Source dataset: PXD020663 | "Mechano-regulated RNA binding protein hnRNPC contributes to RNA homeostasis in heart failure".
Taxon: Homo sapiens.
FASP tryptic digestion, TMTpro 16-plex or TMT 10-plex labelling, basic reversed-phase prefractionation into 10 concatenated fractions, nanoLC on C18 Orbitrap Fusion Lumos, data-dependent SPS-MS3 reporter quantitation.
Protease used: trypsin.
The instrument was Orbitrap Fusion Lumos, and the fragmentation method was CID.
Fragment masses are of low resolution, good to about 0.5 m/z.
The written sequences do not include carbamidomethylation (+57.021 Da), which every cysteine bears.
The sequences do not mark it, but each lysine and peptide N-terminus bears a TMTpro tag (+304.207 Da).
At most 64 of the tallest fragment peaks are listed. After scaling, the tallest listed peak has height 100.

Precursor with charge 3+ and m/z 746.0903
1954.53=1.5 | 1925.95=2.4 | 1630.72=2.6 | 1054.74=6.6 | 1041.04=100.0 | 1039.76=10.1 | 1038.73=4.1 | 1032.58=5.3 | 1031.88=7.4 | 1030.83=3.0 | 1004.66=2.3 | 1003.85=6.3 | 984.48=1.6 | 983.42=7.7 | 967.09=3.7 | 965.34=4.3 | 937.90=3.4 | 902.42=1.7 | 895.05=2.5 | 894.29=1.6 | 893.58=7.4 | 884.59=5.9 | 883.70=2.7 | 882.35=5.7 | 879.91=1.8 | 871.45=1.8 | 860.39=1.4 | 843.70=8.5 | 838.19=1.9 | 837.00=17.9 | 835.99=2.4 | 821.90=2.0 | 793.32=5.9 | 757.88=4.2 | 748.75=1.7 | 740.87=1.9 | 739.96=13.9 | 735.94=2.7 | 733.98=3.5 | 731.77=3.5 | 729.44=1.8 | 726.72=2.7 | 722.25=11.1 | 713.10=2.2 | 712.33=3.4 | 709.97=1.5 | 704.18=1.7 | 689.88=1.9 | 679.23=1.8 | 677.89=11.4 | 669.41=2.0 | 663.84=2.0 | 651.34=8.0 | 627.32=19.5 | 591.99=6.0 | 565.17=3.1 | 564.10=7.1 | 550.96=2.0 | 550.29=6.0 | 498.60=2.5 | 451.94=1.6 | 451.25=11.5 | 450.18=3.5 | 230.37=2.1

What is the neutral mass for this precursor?
That works out to 2235.249 Da: (m/z − 1.00728) × 3.

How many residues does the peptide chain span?
Length: 12 residues.

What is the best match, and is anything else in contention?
{"GSDKWATCATVK": 0.99}

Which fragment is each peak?
y1+ 451.25, y2+ 550.29, b3+ 564.10, b3+ M+1 565.17, b5++ 591.99, b6++ 627.32, y3+ 651.34, b7++ 677.89, y4+ 722.25, parent-H2O+++ 739.96, b8++ 757.88, b9++ 793.32, y9++ 837.00, b10++ 843.70, y5+ 882.35, b11-H2O++ 884.59, b11++ 893.58, y11++ 937.90, y6-H2O+ 965.34, y6+ 983.42, y6+ M+1 984.48

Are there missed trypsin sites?
1, after K4.